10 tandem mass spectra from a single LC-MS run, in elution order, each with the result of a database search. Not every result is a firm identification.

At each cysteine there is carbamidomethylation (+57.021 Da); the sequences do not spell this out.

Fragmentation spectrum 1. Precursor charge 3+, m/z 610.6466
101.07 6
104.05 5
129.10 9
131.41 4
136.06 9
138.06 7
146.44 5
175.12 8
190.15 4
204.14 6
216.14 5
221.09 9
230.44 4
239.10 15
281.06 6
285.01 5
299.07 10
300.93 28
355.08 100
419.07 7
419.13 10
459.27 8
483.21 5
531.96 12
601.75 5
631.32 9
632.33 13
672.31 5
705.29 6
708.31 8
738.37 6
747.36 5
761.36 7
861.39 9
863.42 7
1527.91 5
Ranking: no confident match

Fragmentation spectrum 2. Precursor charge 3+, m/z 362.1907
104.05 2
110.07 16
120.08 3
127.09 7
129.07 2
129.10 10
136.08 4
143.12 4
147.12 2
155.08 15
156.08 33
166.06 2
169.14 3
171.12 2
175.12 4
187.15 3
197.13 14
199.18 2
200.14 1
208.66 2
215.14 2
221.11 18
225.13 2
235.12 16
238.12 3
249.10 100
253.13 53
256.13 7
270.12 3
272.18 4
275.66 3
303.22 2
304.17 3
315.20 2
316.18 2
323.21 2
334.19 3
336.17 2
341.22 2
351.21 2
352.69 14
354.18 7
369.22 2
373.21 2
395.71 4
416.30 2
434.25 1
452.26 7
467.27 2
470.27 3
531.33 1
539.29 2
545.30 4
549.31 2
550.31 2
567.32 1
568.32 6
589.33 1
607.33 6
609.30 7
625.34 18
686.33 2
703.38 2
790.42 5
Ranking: unknown

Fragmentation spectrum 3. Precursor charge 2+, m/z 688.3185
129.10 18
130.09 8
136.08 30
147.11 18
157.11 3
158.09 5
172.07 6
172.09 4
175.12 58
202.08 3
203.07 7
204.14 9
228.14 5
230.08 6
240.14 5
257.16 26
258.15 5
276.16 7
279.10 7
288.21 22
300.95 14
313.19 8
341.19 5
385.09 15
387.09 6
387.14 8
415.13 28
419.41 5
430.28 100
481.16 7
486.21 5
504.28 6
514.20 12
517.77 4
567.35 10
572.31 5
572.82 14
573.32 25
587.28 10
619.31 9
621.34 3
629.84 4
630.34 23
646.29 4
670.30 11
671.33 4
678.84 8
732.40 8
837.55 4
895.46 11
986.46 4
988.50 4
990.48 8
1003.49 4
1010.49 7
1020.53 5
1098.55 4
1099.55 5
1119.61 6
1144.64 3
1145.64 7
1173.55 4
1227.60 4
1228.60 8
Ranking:
1. DYSDVFEMIEK 80%
What each peak is: y1-H2O = 129.10; y1-NH3 = 130.09; imm(Y) = 136.08; y1 = 147.11; y2-H2O = 258.15; y2 = 276.16; b2 = 279.10; b4 = 481.16; y7 = 895.46; y8 = 1010.49

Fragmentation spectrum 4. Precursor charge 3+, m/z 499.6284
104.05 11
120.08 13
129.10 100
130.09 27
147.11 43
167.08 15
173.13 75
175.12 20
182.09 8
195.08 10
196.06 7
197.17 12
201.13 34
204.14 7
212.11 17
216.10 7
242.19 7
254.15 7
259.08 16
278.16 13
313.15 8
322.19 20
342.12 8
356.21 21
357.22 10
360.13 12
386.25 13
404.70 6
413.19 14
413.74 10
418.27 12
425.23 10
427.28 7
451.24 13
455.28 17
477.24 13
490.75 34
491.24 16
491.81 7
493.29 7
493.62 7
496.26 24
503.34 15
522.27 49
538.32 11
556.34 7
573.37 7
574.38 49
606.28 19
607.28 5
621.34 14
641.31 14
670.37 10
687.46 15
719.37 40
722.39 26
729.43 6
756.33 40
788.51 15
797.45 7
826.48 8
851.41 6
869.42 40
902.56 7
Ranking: no peptide assigned

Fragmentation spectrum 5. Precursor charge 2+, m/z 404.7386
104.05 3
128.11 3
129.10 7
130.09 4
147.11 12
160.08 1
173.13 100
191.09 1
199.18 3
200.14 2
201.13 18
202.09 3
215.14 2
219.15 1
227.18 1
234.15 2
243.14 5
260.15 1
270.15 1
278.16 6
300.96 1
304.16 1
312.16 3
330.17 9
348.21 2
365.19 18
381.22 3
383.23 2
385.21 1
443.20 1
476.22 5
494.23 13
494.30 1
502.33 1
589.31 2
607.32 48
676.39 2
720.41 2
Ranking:
1. SNLIFSK 80%
2. TVNLFSK 5%
What each peak is (top candidate): y1-H2O = 129.10; y1-NH3 = 130.09; y1 = 147.11; b2 = 202.09; y2 = 234.15; y3 = 381.22; y4 = 494.30

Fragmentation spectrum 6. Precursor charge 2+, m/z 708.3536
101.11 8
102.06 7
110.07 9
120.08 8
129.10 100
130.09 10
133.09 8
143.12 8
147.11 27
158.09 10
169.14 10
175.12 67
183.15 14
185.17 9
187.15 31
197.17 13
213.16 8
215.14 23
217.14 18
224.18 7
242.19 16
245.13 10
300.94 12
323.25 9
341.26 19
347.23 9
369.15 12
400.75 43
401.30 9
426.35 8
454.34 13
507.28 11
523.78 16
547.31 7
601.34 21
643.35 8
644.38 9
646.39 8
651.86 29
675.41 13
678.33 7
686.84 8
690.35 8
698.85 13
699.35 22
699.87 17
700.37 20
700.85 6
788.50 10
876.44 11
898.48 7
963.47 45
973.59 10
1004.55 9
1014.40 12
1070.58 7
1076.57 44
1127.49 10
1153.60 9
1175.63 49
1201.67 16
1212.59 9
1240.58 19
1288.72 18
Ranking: no confident match

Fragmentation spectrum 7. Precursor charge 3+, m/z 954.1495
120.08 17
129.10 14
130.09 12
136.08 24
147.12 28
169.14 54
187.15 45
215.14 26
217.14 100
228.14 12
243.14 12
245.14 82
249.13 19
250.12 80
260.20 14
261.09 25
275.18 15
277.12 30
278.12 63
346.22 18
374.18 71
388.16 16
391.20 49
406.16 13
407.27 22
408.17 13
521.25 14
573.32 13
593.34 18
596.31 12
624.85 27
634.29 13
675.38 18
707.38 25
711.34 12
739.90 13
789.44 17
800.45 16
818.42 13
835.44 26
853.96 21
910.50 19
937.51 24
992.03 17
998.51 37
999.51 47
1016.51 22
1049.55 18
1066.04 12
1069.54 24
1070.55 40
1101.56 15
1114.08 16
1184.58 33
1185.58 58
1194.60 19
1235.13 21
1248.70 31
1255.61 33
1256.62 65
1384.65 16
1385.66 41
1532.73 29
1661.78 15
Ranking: unassigned

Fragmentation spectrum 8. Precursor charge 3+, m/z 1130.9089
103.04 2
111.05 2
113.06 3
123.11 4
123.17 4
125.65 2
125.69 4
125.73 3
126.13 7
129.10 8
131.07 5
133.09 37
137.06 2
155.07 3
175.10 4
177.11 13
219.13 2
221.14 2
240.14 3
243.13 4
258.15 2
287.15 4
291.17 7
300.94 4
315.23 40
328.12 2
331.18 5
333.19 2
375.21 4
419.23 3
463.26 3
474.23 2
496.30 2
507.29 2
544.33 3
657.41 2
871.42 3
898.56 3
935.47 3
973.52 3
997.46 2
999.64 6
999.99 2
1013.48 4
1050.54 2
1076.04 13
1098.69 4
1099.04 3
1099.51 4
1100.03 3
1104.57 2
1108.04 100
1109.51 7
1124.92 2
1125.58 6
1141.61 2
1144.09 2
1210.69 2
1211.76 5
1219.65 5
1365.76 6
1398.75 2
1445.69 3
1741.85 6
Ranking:
1. RLPEGPQYYPEDQVTDHPEYFIVSELIR 60%
What each peak is: b4-NH3++ = 240.14; b4 = 496.30; y16++ = 973.52; b17++ = 1013.48; b9 = 1104.57; prec-H2O+++ = 1124.92; y19++ = 1144.09; y11 = 1365.76; b12 = 1445.69

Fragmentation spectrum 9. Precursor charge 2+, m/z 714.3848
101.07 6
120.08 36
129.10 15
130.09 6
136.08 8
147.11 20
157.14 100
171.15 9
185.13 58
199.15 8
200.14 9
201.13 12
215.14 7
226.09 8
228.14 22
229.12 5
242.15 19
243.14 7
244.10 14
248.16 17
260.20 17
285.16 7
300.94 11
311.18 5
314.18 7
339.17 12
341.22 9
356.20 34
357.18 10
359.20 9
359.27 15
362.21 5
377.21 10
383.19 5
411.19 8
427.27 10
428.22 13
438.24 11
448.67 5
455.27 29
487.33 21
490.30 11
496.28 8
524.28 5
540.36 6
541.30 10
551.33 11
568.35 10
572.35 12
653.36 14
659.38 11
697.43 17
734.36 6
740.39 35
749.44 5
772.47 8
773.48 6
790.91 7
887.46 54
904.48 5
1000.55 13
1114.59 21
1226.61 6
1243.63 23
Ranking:
1. ENLALTYYLEAK 85%
What each peak is: y1-H2O = 129.10; y1-NH3 = 130.09; imm(Y) = 136.08; y1 = 147.11; y2-H2O = 200.14; y2-NH3 = 201.13; b2-H2O = 226.09; b2 = 244.10; int LEA = 314.18; b3-H2O = 339.17; b3 = 357.18; b4-NH3 = 411.19; b4 = 428.22; b5-NH3 = 524.28; b5 = 541.30; y7 = 887.46; y8 = 1000.55

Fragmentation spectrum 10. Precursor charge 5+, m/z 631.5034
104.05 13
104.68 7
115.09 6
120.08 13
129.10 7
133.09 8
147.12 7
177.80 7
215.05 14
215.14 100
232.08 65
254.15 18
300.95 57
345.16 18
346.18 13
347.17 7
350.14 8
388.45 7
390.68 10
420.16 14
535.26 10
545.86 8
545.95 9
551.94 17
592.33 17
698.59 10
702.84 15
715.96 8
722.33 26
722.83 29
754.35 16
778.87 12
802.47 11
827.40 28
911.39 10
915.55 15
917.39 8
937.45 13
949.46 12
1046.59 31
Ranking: not identified

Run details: Experimental condition: material: bacterial cells; medium: meat simulation medium; time: exponential growth phase. Digestion protease: trypsin. Instrument used: Q Exactive HF-X. Fragmentation used: HCD.